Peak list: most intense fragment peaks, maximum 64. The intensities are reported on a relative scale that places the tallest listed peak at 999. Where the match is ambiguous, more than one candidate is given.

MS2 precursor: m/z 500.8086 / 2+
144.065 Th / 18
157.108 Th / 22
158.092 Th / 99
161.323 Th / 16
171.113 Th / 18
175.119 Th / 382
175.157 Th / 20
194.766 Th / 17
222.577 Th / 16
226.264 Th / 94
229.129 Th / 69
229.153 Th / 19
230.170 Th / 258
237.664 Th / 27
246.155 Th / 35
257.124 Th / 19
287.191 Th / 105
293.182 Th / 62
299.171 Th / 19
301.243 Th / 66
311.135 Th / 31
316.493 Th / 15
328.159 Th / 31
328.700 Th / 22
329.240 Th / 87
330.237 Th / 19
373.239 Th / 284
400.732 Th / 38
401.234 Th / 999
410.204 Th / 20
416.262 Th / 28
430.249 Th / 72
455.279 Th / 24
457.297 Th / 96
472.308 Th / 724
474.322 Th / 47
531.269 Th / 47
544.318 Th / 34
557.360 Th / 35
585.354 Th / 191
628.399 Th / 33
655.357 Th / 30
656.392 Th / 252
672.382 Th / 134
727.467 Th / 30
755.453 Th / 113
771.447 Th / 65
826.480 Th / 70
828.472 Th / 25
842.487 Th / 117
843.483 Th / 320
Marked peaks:
m/z 175.119: y1
m/z 246.155: y2
m/z 416.262: y4
m/z 544.318: y5
m/z 672.382: y6
m/z 329.240: b1
m/z 457.297: b2
m/z 585.354: b3
m/z 656.392: b4
m/z 755.453: b5
m/z 157.108: y1-H2O
m/z 158.092: y1-NH3
m/z 229.129: y2-NH3
m/z 655.357: y6-NH3
m/z 301.243: a1
m/z 557.360: a3
m/z 628.399: a4
m/z 727.467: a5
m/z 299.171: int QAV
m/z 328.159: int QQA
m/z 230.170: tag ion
Putative peptide: [TMT6plex]-VQQAVAR (0.99)
Modifications: a TMT 6/10/11-plex tag on the N-terminus
Calculated monoisotopic mass: 999.6028 Da
Intensity explained: 38%
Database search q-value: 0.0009
Protein: Pyridoxal phosphate homeostasis protein (PLPBP, O94903)
Residues: 24-30
Measured neutral mass: 999.603 Da

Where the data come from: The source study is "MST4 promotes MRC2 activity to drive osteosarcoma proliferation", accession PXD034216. The sample was obtained from Homo sapiens. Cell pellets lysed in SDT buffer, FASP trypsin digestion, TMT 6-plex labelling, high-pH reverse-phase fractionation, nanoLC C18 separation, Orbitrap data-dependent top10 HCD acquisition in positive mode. Experimental condition: strain: SaOS-2; material: osteosarcoma cells; tmt mix: MST4 overexpression and empty vector control, three replicates each. Protease used: trypsin. Fragmentation: HCD; instrument: Orbitrap Fusion.